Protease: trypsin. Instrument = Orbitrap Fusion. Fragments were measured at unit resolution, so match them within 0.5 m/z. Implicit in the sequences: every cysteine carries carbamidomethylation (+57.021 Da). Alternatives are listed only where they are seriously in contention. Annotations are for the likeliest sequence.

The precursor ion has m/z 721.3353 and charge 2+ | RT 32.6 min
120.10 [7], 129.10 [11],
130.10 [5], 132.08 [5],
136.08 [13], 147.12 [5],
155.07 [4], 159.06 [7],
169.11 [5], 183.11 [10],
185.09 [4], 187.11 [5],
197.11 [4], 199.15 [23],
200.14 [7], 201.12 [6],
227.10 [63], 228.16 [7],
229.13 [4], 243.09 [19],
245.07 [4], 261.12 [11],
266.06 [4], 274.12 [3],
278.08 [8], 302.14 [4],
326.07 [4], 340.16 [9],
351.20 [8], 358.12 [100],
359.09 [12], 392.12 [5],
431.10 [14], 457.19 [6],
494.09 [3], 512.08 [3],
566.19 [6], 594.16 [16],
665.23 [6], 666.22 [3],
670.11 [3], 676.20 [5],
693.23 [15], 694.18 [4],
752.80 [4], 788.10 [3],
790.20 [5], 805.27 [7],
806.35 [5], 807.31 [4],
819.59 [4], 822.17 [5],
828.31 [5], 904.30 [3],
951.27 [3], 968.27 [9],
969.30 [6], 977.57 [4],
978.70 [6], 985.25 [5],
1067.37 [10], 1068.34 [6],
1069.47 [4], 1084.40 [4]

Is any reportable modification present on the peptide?
The answer is no.

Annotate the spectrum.
y1+ +L (132.08), y3+ +PE (358.12), y4+ +V (457.19), b2+ +YN (278.08), b3+ +N (392.12), b6+ +PGF (693.23), b7+ +E (822.17), b8+ +Y (985.25), b9+ +V (1084.40), y2-H2O+ (243.09), y3-H2O+ (340.16), b6-NH3+ (676.20), b7-NH3+ (805.27), b8-NH3+ (968.27), b9-NH3+ (1067.37), a6+ (665.23), y2+ or b2-NH3+ (261.12), Imm-F (120.10), y3+ iso1 (359.09), b6+ iso1 (694.18), b8-NH3+ iso1 (969.30), b9-NH3+ iso1 (1068.34)

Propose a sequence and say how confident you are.
1. YNNPGFEYVPEL (99%)